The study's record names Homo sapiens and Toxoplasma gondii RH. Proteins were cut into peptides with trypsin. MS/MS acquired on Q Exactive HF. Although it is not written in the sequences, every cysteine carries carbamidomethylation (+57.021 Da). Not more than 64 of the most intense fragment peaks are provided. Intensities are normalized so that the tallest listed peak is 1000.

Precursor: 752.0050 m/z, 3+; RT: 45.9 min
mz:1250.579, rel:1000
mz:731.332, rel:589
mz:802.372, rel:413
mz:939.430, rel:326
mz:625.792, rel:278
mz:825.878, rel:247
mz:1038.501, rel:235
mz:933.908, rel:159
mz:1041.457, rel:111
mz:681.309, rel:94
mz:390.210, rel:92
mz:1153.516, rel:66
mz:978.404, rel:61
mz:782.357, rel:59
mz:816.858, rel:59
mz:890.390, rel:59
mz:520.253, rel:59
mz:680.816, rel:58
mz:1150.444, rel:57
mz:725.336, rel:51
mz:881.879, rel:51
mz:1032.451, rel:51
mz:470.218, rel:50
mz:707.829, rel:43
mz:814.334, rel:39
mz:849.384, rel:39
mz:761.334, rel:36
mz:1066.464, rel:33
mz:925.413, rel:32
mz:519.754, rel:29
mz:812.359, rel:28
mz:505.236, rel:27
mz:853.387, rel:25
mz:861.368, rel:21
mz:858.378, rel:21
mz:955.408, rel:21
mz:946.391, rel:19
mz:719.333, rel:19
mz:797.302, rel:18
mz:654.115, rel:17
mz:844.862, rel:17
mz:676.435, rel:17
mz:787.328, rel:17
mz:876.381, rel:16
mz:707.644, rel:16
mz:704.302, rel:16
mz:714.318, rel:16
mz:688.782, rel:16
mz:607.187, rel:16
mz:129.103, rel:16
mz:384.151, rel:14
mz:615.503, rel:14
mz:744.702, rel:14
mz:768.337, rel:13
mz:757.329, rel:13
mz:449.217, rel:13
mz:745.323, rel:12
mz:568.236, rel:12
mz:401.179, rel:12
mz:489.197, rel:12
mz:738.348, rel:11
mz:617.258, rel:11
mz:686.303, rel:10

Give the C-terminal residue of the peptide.
Arginine, i.e. R.

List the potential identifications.
1) ATGGTSESNAQPDVHAPEDGASR - 0.99

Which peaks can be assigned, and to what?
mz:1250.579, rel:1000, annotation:y12
mz:731.332, rel:589, annotation:y7
mz:802.372, rel:413, annotation:y8
mz:939.430, rel:326, annotation:y9
mz:625.792, rel:278, annotation:y12++
mz:825.878, rel:247, annotation:y16++
mz:1038.501, rel:235, annotation:y10
mz:933.908, rel:159, annotation:y18++
mz:1041.457, rel:111, annotation:y21++
mz:681.309, rel:94, annotation:y13-NH3++
mz:390.210, rel:92, annotation:y4
mz:1153.516, rel:66, annotation:y11
mz:978.404, rel:61, annotation:?
mz:782.357, rel:59, annotation:y15++
mz:816.858, rel:59, annotation:y16-H2O++
mz:890.390, rel:59, annotation:y17++
mz:520.253, rel:59, annotation:int PDVHA
mz:680.816, rel:58, annotation:y13-H2O++
mz:1150.444, rel:57, annotation:?
mz:725.336, rel:51, annotation:y14++
mz:881.879, rel:51, annotation:y17-NH3++
mz:1032.451, rel:51, annotation:y21-H2O++
mz:470.218, rel:50, annotation:y9++
mz:707.829, rel:43, annotation:?
mz:814.334, rel:39, annotation:?
mz:849.384, rel:39, annotation:?
mz:761.334, rel:36, annotation:?
mz:1066.464, rel:33, annotation:?
mz:925.413, rel:32, annotation:y18-NH3++
mz:519.754, rel:29, annotation:y10++
mz:812.359, rel:28, annotation:?
mz:505.236, rel:27, annotation:y5
mz:853.387, rel:25, annotation:?
mz:861.368, rel:21, annotation:?
mz:858.378, rel:21, annotation:?
mz:955.408, rel:21, annotation:?
mz:946.391, rel:19, annotation:?
mz:719.333, rel:19, annotation:?
mz:797.302, rel:18, annotation:?
mz:654.115, rel:17, annotation:?
mz:844.862, rel:17, annotation:?
mz:676.435, rel:17, annotation:?
mz:787.328, rel:17, annotation:b9-H2O
mz:876.381, rel:16, annotation:b10
mz:707.644, rel:16, annotation:?
mz:704.302, rel:16, annotation:?
mz:714.318, rel:16, annotation:y7-NH3
mz:688.782, rel:16, annotation:?
mz:607.187, rel:16, annotation:?
mz:129.103, rel:16, annotation:?
mz:384.151, rel:14, annotation:?
mz:615.503, rel:14, annotation:?
mz:744.702, rel:14, annotation:?
mz:768.337, rel:13, annotation:?
mz:757.329, rel:13, annotation:?
mz:449.217, rel:13, annotation:int PDVH
mz:745.323, rel:12, annotation:?
mz:568.236, rel:12, annotation:?
mz:401.179, rel:12, annotation:int SNAQ
mz:489.197, rel:12, annotation:?
mz:738.348, rel:11, annotation:?
mz:617.258, rel:11, annotation:y6-NH3
mz:686.303, rel:10, annotation:?

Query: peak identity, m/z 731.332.
Assignment for m/z 731.332: y7, i.e. the last 7 residues (PEDGASR), charge 1+.